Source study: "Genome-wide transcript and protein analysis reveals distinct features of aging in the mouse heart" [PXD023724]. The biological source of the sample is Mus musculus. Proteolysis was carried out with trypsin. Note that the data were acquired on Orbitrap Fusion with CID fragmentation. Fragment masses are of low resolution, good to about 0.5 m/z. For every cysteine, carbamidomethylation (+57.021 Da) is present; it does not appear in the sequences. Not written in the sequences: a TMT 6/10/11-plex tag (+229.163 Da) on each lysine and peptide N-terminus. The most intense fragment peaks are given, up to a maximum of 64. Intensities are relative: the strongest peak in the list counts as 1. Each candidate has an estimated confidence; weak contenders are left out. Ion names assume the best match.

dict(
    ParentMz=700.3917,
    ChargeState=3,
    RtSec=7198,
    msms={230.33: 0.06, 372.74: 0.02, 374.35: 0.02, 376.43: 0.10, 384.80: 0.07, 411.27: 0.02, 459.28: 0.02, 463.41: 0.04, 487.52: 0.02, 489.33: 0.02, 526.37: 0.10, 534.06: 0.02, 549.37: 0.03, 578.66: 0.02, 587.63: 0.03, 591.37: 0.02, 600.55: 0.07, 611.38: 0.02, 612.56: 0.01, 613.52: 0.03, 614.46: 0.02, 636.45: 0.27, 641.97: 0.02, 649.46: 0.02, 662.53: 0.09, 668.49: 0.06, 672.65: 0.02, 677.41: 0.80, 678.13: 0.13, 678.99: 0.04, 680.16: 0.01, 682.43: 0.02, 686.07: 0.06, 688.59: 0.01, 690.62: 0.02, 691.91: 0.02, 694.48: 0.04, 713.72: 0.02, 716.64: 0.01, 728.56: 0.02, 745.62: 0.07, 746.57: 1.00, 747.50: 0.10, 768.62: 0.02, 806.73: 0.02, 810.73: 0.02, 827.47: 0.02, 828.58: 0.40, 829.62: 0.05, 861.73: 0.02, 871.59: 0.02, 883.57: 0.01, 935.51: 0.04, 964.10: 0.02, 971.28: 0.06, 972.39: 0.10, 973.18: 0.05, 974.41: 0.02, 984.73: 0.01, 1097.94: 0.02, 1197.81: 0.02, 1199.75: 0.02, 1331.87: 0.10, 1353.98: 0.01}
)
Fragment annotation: y1+ +K (376.43), y2+ +S (463.41), y5+ +PSV (746.57), y8++ +TID(+21.98) (549.37), y10++ +SS (636.45), b3+ +GSL (487.52), b4+ +L (600.55), b5+ +I (713.72), b6+ +D (828.58), b11++ (677.41), y5-H2O+ (728.56), b11-H2O++ (668.49), y5+ 13C (747.50), b6+ 13C (829.62)
Match: GSLLIDSSTIDPSVSK with a sodium ion in place of a proton (+21.982 Da); the site is not settled
P(correct): 90%
Lower-ranked matches: none
Protein match: 3-hydroxyisobutyrate dehydrogenase, mitochondrial (Hibadh, Q99L13); Taxon: Mus musculus; Neutral mass: 2098.153 Da